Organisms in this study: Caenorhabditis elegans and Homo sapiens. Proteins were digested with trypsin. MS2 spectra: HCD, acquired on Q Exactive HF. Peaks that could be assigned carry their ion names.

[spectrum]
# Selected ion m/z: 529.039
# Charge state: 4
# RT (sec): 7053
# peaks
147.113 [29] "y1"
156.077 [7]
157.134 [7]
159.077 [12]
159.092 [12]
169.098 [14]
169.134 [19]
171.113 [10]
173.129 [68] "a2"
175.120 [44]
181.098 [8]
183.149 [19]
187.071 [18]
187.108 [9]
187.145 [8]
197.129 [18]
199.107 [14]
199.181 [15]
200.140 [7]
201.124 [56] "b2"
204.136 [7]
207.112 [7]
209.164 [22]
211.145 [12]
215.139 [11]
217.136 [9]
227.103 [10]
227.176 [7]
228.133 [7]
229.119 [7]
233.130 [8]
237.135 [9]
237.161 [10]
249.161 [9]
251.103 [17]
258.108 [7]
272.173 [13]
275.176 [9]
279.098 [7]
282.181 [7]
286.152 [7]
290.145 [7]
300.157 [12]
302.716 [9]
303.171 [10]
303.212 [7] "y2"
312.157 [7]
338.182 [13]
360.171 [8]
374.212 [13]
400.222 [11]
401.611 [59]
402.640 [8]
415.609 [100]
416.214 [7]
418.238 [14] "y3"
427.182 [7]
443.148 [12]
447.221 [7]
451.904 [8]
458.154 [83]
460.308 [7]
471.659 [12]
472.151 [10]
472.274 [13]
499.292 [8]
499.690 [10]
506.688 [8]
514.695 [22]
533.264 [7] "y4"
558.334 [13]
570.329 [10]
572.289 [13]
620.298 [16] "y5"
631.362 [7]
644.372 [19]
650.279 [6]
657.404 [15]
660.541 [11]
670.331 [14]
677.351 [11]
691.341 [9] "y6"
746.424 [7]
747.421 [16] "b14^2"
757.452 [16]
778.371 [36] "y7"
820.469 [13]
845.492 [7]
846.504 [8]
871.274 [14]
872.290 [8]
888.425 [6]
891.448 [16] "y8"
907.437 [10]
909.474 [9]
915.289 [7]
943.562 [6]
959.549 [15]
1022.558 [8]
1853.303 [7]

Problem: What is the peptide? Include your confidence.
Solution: SLTVHPTLPYLISASDDRK, probability 99%